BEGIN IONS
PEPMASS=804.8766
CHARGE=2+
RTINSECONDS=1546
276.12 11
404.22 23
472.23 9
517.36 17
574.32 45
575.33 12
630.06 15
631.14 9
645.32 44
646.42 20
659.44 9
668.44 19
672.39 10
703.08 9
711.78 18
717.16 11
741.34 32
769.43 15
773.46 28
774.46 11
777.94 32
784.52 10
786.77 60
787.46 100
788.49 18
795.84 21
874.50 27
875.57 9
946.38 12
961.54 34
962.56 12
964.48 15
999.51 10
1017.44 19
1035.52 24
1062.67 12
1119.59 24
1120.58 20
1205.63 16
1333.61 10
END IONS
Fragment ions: 276.12 y2, 404.22 y3, 517.36 y4, 574.32 y5, 645.32 y6, 773.46 y7, 874.50 y8, 961.54 y9, 1062.67 y10, 1119.59 y11, 668.44 y13 2+, 711.78 y14 2+, 964.48 b10, 1035.52 b11, 1205.63 b13, 1333.61 b14, 659.44 y13-H2O 2+, 472.23 b5-H2O, 946.38 b10-H2O, 1017.44 b11-H2O, 795.84 precursor-H2O 2+, 575.33 y5 isotope, 646.42 y6 isotope, 774.46 y7 isotope, 875.57 y8 isotope, 962.56 y9 isotope, 1120.58 y11 isotope
Possible peptides:
1. DASSEGTSTQAGLQTR	99%
Modifications: none; Chemical formula: C62H105N21O29; Calculated mass: 1607.7387 Da; Explained intensity: 61%; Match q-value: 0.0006; Protein match: Uncharacterized protein (SAMN02745229_03344, A0A1M6CGM0); Residues: 36-51; Taxon: Butyrivibrio fibrisolvens; Measured neutral mass: 1607.739 Da; Order taken from the database: D1-A2, S4-E5, T15-R16

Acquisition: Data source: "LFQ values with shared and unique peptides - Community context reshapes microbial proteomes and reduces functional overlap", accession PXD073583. Digestion protease: trypsin. Precursors were fragmented using CID. Fragment m/z values are accurate only to about 0.5.